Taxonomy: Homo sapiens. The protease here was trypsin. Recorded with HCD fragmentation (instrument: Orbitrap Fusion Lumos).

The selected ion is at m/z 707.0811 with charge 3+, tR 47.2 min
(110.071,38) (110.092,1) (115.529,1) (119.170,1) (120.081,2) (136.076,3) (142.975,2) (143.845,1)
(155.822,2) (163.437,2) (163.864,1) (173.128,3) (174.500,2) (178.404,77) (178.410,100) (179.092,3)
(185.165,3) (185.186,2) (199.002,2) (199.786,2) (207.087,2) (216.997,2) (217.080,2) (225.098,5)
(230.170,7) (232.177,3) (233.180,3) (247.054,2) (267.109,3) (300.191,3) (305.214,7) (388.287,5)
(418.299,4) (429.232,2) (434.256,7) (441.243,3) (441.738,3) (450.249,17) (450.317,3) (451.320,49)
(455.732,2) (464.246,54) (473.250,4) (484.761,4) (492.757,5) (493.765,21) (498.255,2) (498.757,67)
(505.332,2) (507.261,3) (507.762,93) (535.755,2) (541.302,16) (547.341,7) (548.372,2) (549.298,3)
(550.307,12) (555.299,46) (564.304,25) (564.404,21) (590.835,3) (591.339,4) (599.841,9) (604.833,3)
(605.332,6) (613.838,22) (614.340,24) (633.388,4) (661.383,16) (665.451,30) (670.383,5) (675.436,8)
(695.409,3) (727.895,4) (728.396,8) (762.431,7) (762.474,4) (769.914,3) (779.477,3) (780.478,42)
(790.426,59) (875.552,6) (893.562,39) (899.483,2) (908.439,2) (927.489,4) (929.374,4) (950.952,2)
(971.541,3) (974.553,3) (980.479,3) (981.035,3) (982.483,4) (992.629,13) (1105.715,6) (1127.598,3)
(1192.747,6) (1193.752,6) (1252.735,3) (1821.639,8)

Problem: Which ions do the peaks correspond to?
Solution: immonium H 110.071, internal HS-H2O 207.087, internal DT 217.080, internal HS 225.098, internal EH 267.109, internal SLV 300.191, whole tag 305.214, internal VIDT 429.232, b1 434.256, y1 451.320, b5-NH3++ 455.732, b5++ 464.246, b6-H2O++ 498.757, b6++ 507.762, b2 547.341, b7-H2O++ 555.299, b7++ 564.304, y2 564.404, b8-H2O++ 604.833, b8++ 613.838, b8++ iso1 614.340, a3 633.388, b3 661.383, y3 665.451, b9++ 670.383, b10++ 727.895, a4 762.431, y4-H2O 762.474, y4 780.478, b4 790.426, y5-H2O 875.552, y5 893.562, b5 927.489, y6 992.629, y7 1105.715, b7 1127.598, y8 1192.747, y8 iso1 1193.752

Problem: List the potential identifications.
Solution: [TMTpro]-ELNEHSLVIDTLK[TMTpro] (99%)

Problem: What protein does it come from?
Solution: Prefoldin subunit 2 (PFDN2, Q9UHV9), residues 50 to 62.

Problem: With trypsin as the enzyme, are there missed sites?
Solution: No missed sites.

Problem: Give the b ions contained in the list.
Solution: b1, b2, b3, b4, b5, b6, b7, b8, b9 and b10.